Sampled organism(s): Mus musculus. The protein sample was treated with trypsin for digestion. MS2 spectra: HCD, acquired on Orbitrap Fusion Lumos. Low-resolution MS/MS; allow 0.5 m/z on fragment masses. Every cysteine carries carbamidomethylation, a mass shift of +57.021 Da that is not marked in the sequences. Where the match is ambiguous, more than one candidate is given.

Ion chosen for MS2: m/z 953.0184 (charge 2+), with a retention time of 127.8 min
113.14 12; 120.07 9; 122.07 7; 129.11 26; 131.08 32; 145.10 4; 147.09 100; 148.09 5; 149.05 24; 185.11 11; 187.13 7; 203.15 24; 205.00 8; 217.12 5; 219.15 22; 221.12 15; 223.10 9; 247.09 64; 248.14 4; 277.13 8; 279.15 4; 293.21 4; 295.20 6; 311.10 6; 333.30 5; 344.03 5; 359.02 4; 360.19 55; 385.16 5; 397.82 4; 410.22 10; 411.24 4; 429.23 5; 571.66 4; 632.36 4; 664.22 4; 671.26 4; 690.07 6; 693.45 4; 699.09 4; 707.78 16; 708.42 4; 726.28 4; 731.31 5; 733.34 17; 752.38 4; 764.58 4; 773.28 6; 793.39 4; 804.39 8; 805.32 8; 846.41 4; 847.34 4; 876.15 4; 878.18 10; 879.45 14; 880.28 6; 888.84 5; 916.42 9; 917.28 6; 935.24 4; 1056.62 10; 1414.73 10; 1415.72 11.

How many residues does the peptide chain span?
17 residues long.

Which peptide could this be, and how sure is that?
FVLMPSSSPLLTFRPVN
ID confidence: 99%

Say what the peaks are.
{"632.36": "y5", "733.34": "y6", "846.41": "y7", "1056.62": "y9", "1414.73": "y13", "707.78": "y13(2+)", "773.28": "y14(2+)", "879.45": "y16(2+)", "247.09": "b2", "360.19": "b3", "311.10": "y3-H2O", "219.15": "a2", "1415.72": "y13 iso1"}

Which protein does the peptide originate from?
steroid 11beta-monooxygenase (Cyp11b1, Q3TG86), residues 485 to 501.